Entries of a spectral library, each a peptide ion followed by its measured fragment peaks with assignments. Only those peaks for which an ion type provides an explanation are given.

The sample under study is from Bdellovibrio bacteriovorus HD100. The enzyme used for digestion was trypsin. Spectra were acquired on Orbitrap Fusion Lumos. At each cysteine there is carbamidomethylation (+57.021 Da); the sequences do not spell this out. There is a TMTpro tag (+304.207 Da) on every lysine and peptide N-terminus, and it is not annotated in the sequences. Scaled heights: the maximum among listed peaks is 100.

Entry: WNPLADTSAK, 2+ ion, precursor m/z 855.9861
305.215 51 intact tag
451.320 100 y1+
491.295 48 b1+
522.358 31 y2+
577.342 19 a2+
605.336 87 b2+
710.436 47 y4+
825.465 27 y5+
886.514 21 b5+
896.502 31 y6+
1001.541 46 b6+
1089.608 18 y8-NH3+
1106.640 64 y8+
1220.675 23 y9+
Estimated probability: 99%